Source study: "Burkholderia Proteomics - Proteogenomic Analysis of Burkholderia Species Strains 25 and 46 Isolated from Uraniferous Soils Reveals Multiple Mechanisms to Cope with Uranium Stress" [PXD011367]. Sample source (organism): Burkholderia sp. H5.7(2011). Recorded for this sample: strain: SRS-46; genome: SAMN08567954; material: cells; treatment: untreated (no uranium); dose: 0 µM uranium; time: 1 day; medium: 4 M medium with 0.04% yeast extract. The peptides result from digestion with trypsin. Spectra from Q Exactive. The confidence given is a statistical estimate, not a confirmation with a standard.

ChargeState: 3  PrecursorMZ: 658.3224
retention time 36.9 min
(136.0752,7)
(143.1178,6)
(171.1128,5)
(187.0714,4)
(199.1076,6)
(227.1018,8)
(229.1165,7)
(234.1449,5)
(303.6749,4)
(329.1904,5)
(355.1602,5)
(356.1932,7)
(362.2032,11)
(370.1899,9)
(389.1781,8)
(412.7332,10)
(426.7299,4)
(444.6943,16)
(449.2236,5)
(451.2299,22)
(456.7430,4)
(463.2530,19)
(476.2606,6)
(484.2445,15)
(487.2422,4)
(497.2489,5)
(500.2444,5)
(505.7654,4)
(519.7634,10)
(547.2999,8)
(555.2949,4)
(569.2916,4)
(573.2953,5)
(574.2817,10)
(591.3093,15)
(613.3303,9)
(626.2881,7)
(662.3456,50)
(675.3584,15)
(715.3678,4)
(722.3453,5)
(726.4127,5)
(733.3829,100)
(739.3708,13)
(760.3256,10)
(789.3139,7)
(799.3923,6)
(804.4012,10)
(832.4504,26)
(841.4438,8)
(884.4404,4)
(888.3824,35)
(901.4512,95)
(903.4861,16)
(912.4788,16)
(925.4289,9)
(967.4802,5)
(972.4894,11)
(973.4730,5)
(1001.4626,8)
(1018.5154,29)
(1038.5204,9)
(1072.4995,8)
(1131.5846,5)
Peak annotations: y8 (901.4512), b8 (888.3824), y8^2+ (451.2299), b8^2+ (444.6943), y6 (675.3584), y13^2+ (739.3708), y9 (972.4894), y7 (804.4012), b7 (760.3256), b9 (1001.4626), b10 (1072.4995), y5 (547.2999), imm. Y (136.0752), y4 (476.2606), internal PEQ (355.1602), y3 (329.1904), a9 (973.4730)
Match: VGDHSTYQLAPEQAFGPR - 99%
PTMs: none | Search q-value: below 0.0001 | Residues the ladder does not order: V1-S5, T6-Y7, G16-R18